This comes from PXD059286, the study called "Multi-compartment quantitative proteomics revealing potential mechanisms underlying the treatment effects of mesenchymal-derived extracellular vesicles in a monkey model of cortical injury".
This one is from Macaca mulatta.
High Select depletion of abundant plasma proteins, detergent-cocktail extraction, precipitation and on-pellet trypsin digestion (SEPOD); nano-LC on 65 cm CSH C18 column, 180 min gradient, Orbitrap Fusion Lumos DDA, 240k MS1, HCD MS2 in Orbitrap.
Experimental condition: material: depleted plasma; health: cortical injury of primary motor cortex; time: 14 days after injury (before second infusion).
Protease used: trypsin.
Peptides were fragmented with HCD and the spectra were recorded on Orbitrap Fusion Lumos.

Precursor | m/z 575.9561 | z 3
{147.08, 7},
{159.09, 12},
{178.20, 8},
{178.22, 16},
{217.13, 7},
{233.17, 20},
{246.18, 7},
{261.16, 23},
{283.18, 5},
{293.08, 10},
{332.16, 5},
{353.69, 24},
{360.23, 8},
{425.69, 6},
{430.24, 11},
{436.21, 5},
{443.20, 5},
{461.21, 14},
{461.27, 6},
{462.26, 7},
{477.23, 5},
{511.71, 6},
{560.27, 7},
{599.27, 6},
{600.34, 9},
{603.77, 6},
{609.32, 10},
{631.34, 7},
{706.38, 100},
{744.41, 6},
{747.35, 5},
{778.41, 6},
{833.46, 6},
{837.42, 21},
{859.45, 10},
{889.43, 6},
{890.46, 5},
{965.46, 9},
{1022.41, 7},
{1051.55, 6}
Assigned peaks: y2 +VK at 246.18; y4 +SE at 462.26; y5 +F at 609.32; y6 +P at 706.38; y6(2+) at 353.69; y7 +M at 837.42; y8 +Q at 965.46; b2 +LF at 261.16; b3 +V at 360.23; b4 +T at 461.27; b8 at 889.43; a2 at 233.17; int(PFSE) at 461.21; int(PFSEV) at 560.27
Shortlist: {"LFVTNGEQMPFSEVK": 0.99}
PTMs: none
Molecular formula: C78H120N18O24S
Mass error: +1.2 ppm
Explained intensity: 58%
Residues whose order the peaks leave open: L1-F2, N5-E7, S12-E13, V14-K15